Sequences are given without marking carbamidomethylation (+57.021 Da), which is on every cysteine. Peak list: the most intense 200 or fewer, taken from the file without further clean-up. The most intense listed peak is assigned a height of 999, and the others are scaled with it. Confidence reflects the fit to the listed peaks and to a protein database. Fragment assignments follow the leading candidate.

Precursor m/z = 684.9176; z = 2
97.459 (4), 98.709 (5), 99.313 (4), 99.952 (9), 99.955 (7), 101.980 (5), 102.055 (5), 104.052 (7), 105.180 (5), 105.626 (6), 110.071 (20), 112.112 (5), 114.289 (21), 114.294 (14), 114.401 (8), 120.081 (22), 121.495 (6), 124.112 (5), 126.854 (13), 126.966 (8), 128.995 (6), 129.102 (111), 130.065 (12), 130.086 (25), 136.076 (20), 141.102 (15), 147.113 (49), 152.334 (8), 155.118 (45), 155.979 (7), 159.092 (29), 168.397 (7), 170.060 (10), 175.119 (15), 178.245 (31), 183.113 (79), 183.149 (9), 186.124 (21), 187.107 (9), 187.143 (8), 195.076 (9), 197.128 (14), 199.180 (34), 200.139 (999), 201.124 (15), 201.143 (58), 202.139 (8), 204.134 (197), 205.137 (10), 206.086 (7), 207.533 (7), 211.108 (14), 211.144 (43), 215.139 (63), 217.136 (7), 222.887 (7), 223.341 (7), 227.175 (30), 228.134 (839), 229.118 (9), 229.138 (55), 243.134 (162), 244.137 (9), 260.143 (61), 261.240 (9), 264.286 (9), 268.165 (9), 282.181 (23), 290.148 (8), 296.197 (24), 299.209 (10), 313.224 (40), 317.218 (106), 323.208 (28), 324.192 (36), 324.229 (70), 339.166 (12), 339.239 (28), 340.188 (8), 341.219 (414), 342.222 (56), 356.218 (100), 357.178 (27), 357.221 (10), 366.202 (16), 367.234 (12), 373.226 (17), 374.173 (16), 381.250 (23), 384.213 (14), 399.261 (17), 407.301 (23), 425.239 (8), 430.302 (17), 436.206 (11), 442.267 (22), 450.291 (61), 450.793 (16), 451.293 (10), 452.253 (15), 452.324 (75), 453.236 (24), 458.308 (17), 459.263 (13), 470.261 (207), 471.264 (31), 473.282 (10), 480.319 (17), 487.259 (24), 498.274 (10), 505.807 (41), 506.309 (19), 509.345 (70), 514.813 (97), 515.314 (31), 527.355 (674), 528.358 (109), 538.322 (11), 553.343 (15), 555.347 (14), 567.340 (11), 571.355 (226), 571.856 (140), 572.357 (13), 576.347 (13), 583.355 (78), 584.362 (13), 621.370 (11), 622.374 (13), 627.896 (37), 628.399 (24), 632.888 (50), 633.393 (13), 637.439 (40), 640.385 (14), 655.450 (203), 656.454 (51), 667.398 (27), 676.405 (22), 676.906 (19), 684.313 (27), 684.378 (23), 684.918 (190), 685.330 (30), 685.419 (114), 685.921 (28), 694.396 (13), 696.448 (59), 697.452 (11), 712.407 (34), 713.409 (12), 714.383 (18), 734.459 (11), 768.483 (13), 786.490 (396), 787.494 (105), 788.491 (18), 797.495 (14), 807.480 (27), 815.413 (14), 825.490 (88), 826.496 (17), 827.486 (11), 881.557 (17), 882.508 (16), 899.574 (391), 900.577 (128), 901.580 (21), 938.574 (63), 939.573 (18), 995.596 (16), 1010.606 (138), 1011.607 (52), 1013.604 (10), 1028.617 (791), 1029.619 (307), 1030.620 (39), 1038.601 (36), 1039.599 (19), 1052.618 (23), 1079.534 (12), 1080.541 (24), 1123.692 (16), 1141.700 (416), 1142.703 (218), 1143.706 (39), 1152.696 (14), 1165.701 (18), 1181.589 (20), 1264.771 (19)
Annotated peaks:
m/z 102.055: immonium E
m/z 104.052: immonium M
m/z 129.102: y1-H2O
m/z 130.086: y1-NH3
m/z 147.113: y1
m/z 183.149: internal-PL-CO
m/z 186.124: y2-H2O
m/z 187.107: y2-NH3
m/z 199.180: internal-LI-CO
m/z 200.139: a2
m/z 201.143: a2 isotope
m/z 204.134: y2
m/z 205.137: y2 isotope
m/z 211.108: b2-NH3
m/z 211.144: internal-PL
m/z 215.139: internal-IE-CO
m/z 227.175: internal-LI
m/z 228.134: b2
m/z 229.138: b2 isotope
m/z 243.134: internal-IE
m/z 244.137: internal-IE isotope
m/z 260.143: internal-MK
m/z 299.209: y3-H2O
m/z 313.224: a3
m/z 317.218: y3
m/z 323.208: b3-H2O
m/z 324.192: b3-NH3
m/z 324.229: internal-PLL
m/z 339.239: internal-KPL
m/z 341.219: b3
m/z 342.222: b3 isotope
m/z 356.218: internal-LIE
m/z 357.221: internal-LIE isotope
m/z 373.226: internal-IMK
m/z 374.173: internal-EIM
m/z 381.250: internal-PLLG
m/z 430.302: y4
m/z 442.267: a4
m/z 450.291: y8++
m/z 450.793: y8++ isotope
m/z 451.293: y8++ 2nd isotope
m/z 452.253: b4-H2O
m/z 452.324: internal-KPLL
m/z 453.236: b4-NH3
m/z 470.261: b4
m/z 471.264: b4 isotope
m/z 487.259: internal-IEIM
m/z 505.807: y9-H2O++
m/z 506.309: y9-H2O++ isotope
m/z 514.813: y9++
m/z 515.314: y9++ isotope
m/z 527.355: y5
m/z 528.358: y5 isotope
m/z 571.355: y10++
m/z 571.856: y10++ isotope
m/z 572.357: y10++ 2nd isotope
m/z 627.896: y11++
m/z 628.399: y11++ isotope
m/z 655.450: y6
m/z 656.454: y6 isotope
m/z 676.405: prec-NH3++
m/z 676.906: prec-NH3++ isotope
m/z 684.918: prec++
m/z 685.419: prec++ isotope
m/z 685.921: prec++ 2nd isotope
m/z 714.383: b6
m/z 786.490: y7
m/z 787.494: y7 isotope
m/z 788.491: y7 2nd isotope
m/z 899.574: y8
m/z 900.577: y8 isotope
m/z 901.580: y8 2nd isotope
m/z 1010.606: y9-H2O
m/z 1011.607: y9-H2O isotope
m/z 1028.617: y9
m/z 1029.619: y9 isotope
m/z 1030.620: y9 2nd isotope
m/z 1052.618: b9
m/z 1123.692: y10-H2O
m/z 1141.700: y10
m/z 1142.703: y10 isotope
m/z 1143.706: y10 2nd isotope
m/z 1165.701: b10
Candidates, best first:
#1 NLIEIMKPLLGK [firm]
Modifications: none
Chemical formula: C63H113N15O16S
Calculated monoisotopic mass: 1367.8210 Da
Error: -0.3 ppm
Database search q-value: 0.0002
Observed mass: 1367.821 Da
Residues whose order the peaks leave open: none

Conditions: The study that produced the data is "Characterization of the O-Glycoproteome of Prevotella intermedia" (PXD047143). Sample from Prevotella intermedia ATCC 25611 = DSM 20706. Protein cleavage by trypsin. Instrument and fragmentation method: Orbitrap Fusion Lumos, HCD.